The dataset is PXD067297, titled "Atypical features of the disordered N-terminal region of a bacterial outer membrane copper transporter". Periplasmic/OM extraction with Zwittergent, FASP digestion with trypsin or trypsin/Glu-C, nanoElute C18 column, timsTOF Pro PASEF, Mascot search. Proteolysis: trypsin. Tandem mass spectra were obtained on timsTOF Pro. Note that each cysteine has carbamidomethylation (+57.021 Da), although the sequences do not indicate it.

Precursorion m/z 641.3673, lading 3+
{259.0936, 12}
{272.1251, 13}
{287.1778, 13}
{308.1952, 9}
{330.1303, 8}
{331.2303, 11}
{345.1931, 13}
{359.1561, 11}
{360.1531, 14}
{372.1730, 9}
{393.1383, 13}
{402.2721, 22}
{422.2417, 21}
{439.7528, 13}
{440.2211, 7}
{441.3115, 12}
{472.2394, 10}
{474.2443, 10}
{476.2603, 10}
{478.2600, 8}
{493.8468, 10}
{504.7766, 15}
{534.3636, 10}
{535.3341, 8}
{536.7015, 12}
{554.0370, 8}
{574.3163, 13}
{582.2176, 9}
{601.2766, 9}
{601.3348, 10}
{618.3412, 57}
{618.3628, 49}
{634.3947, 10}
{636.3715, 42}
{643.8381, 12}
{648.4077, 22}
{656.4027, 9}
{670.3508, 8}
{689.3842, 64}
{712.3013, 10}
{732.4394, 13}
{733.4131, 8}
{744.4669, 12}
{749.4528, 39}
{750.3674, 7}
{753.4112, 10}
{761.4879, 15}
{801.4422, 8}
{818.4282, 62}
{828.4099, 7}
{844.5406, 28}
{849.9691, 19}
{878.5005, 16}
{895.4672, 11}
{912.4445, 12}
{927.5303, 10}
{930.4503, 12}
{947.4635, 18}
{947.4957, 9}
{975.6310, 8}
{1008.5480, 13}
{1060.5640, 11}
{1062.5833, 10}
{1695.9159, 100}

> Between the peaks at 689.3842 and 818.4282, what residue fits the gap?
A difference of 129.0440 is observed; it matches glutamate (E), residue mass 129.0426.

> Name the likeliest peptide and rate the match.
LLPPLNLTIEEASEAIAK
Reliability: very high, 99%

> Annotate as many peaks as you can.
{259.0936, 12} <int(EE)>
{272.1251, 13} <unassigned>
{287.1778, 13} <unassigned>
{308.1952, 9} <int(LPP)>
{330.1303, 8} <int(EEA)>
{331.2303, 11} <y3>
{345.1931, 13} <y7(2+)>
{359.1561, 11} <int(ASEA)>
{360.1531, 14} <unassigned>
{372.1730, 9} <unassigned>
{393.1383, 13} <unassigned>
{402.2721, 22} <y4>
{422.2417, 21} <int(PPLN)>
{439.7528, 13} <unassigned>
{440.2211, 7} <unassigned>
{441.3115, 12} <unassigned>
{472.2394, 10} <unassigned>
{474.2443, 10} <y9(2+)>
{476.2603, 10} <unassigned>
{478.2600, 8} <unassigned>
{493.8468, 10} <unassigned>
{504.7766, 15} <unassigned>
{534.3636, 10} <b5>
{535.3341, 8} <unassigned>
{536.7015, 12} <unassigned>
{554.0370, 8} <unassigned>
{574.3163, 13} <unassigned>
{582.2176, 9} <unassigned>
{601.2766, 9} <unassigned>
{601.3348, 10} <unassigned>
{618.3412, 57} <y6>
{618.3628, 49} <unassigned>
{634.3947, 10} <unassigned>
{636.3715, 42} <int(PPLNLT)>
{643.8381, 12} <unassigned>
{648.4077, 22} <b6>
{656.4027, 9} <unassigned>
{670.3508, 8} <unassigned>
{689.3842, 64} <y7>
{712.3013, 10} <unassigned>
{732.4394, 13} <unassigned>
{733.4131, 8} <unassigned>
{744.4669, 12} <b7-NH3>
{749.4528, 39} <unassigned>
{750.3674, 7} <unassigned>
{753.4112, 10} <unassigned>
{761.4879, 15} <b7>
{801.4422, 8} <unassigned>
{818.4282, 62} <y8>
{828.4099, 7} <unassigned>
{844.5406, 28} <b8-H2O>
{849.9691, 19} <unassigned>
{878.5005, 16} <unassigned>
{895.4672, 11} <unassigned>
{912.4445, 12} <unassigned>
{927.5303, 10} <unassigned>
{930.4503, 12} <y9-NH3>
{947.4635, 18} <y9>
{947.4957, 9} <unassigned>
{975.6310, 8} <b9>
{1008.5480, 13} <unassigned>
{1060.5640, 11} <y10>
{1062.5833, 10} <unassigned>
{1695.9159, 100} <y16>